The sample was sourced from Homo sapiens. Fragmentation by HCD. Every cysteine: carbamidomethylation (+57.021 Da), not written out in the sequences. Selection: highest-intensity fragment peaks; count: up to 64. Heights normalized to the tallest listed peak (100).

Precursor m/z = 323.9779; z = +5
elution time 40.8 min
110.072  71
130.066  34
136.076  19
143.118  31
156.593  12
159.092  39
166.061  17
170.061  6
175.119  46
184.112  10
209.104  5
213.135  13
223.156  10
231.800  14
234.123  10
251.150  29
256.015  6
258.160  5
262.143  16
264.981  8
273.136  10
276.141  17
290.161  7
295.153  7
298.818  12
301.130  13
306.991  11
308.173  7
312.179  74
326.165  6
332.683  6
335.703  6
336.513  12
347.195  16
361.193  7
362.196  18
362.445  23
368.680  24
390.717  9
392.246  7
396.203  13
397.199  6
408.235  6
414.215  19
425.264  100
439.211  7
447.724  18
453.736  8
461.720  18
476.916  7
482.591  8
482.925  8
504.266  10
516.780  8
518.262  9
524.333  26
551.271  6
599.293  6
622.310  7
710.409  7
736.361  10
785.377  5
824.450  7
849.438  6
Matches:
1. GIHYLHANWVLHR (99%)
Calculated monoisotopic mass: 1614.8532 Da | Precursor error: -0.0 ppm | Intensity explained: 61% | Neutral mass: 1614.853 Da
Ion assignments: 425.264 is y(3), 312.179 is y(2), 110.072 is Imm-H, 175.119 is y(1), 159.092 is Imm-W, 143.118 is a(2), 251.150 is internal IH, 524.333 is y(4), 414.215 is internal IHY, 136.076 is Imm-Y, 347.195 is y(5)-NH3(2+), 301.130 is internal HY, 213.135 is y(3)(2+), 156.593 is y(2)(2+), 273.136 is internal HY-CO, 223.156 is internal IH-CO, 482.925 is y(11)(3+)+i, 453.736 is b(8)(2+), 516.780 is y(8)(2+), 482.591 is y(11)(3+), 361.193 is b(6)(2+), 308.173 is b(3), 295.153 is y(2)-NH3, 824.450 is y(6), 710.409 is y(5), 290.161 is b(3)-H2O, 551.271 is internal HYLH, 408.235 is y(3)-NH3, 209.104 is internal HA